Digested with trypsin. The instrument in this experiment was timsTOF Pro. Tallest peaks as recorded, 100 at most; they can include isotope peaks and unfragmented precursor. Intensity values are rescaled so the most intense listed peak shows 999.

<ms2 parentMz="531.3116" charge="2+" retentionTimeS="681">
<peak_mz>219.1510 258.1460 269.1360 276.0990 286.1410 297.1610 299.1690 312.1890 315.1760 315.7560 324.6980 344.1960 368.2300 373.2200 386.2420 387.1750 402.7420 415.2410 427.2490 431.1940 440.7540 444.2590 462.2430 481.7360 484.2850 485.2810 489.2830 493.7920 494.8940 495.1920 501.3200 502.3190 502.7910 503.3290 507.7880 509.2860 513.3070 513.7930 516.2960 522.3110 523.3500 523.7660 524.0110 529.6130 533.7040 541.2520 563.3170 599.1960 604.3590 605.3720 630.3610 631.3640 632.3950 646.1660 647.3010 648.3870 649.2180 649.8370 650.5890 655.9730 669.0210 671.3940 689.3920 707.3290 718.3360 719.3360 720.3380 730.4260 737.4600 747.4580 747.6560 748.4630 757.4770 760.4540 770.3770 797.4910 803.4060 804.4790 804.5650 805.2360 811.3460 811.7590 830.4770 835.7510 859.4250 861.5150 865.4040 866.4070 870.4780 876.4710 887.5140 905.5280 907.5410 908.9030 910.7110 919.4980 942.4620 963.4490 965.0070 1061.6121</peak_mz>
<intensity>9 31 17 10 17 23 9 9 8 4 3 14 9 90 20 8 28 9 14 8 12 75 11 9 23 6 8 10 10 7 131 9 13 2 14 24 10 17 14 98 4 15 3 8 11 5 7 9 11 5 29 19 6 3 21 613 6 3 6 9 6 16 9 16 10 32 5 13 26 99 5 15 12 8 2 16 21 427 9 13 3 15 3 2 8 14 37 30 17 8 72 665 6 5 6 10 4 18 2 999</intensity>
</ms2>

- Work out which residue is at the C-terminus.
  R = arginine.

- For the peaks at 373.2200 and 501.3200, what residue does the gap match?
  Measured gap 128.1000 versus residue mass 128.0950: a match to lysine (K).

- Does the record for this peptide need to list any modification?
  Nope.

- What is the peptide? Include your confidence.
  GVTGVFKPTR
How sure: 0.99

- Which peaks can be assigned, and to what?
  373.2200 (y_3+), 501.3200 (y_4+), 648.3870 (y_5+), 324.6980 (y_5++), 747.4580 (y_6+), 804.4790 (y_7+), 402.7420 (y_7++), 905.5280 (y_8+), 502.7910 (y_9++), 258.1460 (b_3+), 689.3920 (b_7+), 887.5140 (b_9+), 444.2590 (b_9++), 484.2850 (y_4-NH3+), 730.4260 (y_6-NH3+), 493.7920 (y_9-H2O++), 297.1610 (b_4-H2O+), 671.3940 (b_7-H2O+), 870.4780 (b_9-NH3+), 522.3110 (parent-H2O++), 1061.6121 (parent+), 502.3190 (y_4+ M+1), 748.4630 (y_6+ M+1)

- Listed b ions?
  b3, b7 and b9.

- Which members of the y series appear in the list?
  y3, y4, y5, y6, y7, y8 and y9.

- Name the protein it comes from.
  ABC transporter domain-containing protein (L916_09066, W2J1H2), residues 93 to 102 (not unique: other genes encoding it, 5).